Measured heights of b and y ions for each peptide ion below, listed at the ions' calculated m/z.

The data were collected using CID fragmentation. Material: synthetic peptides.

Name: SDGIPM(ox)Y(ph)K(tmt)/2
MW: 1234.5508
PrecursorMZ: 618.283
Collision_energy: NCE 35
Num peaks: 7
260.088 2 b3
373.172 3 b4
376.276 2 y1
432.200 100 y4^2
488.742 1 y5^2
517.253 3 y6^2
863.394 16 y4

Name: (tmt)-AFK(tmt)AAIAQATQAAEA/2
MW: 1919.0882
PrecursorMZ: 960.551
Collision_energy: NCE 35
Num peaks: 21
301.207 1 b1
566.368 2 b7^2
630.397 16 b8^2
661.315 1 y7
665.916 9 b9^2
716.440 8 b10^2
780.469 94 b11^2
789.374 2 y8
805.534 3 b3
815.988 100 b12^2
851.506 34 b13^2
860.411 3 y9
876.571 8 b4
916.028 74 b14^2
947.608 2 b5
1060.692 16 b6
1131.729 5 b7
1259.788 10 b8
1330.825 3 b9
1431.872 2 b10
1559.931 1 b11

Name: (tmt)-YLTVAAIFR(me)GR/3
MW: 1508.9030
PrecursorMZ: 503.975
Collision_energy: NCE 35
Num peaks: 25
175.119 25 y1
201.632 4 y3^2
232.140 21 y2
275.166 7 y4^2
331.708 22 y5^2
367.227 23 y6^2
393.234 52 b1
402.257 31 y3
452.280 37 y8^2
506.318 9 b2
549.326 36 y4
559.346 42 y10^2
607.365 80 b3
639.892 20 b9^2
662.410 26 y5
668.403 81 b10^2
706.434 100 b4
733.447 14 y6
777.471 57 b5
804.484 13 y7
848.508 73 b6
903.552 2 y8
961.592 14 b7
1004.600 2 y9
1108.660 3 b8

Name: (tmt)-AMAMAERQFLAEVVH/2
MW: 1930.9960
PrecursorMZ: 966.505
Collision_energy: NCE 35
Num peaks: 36
354.214 1 y3
432.248 2 b2
483.256 2 y4
495.757 1 b7^2
503.285 3 b3
554.293 2 y5
614.328 2 y10^2
633.320 3 b9^2
634.325 2 b4
667.377 1 y6
689.862 4 b10^2
705.363 3 b5
715.366 2 y12^2
725.381 9 b11^2
750.885 2 y13^2
789.902 76 b12^2
814.446 1 y7
816.405 2 y14^2
834.405 7 b6
839.436 100 b13^2
888.971 75 b14^2
942.504 3 y8
990.506 2 b7
1098.605 5 y9
1118.565 2 b8
1227.648 2 y10
1265.633 3 b9
1298.685 2 y11
1378.717 5 b10
1429.726 3 y12
1449.754 4 b11
1500.763 2 y13
1578.797 6 b12
1631.803 2 y14
1677.865 7 b13
1776.934 19 b14

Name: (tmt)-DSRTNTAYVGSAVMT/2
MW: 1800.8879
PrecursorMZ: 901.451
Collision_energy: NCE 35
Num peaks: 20
345.197 17 b1
488.256 3 b7^2
569.788 11 b8^2
588.330 1 b3
619.322 13 b9^2
647.833 11 b10^2
664.333 1 y7
691.349 37 b11^2
726.868 100 b12^2
776.402 86 b13^2
803.421 2 b5
841.922 82 b14^2
975.506 5 b7
1138.569 10 b8
1237.637 10 b9
1294.659 3 b10
1381.691 1 b11
1452.728 5 b12
1457.705 17 y14
1551.797 4 b13